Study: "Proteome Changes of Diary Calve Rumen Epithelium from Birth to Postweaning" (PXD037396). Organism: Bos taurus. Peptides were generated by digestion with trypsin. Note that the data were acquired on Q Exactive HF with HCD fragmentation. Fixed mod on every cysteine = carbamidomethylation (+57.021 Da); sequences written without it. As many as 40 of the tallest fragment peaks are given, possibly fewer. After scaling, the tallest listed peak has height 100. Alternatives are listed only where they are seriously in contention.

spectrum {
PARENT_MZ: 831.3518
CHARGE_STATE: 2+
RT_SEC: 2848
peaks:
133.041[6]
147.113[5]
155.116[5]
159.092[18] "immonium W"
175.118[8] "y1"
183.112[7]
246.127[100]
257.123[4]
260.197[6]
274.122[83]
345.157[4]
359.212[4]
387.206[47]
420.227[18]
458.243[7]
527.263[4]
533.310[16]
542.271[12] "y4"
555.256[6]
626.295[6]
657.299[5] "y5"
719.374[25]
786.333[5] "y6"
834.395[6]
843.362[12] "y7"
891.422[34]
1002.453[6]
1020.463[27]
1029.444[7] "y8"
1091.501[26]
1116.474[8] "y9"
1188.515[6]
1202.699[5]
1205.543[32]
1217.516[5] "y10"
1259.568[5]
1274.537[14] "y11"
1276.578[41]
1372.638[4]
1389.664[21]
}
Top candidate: NSWGTSWGEN[+0.9840]GYFR [90%]
Mods: deamidation on N10; Calculated monoisotopic mass: 1660.6906 Da; Precursor error: -1.0 ppm; Matched intensity: 14%; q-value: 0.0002; Measured neutral mass: 1660.689 Da; Residues whose order the peaks leave open: N1-W3, G11-F13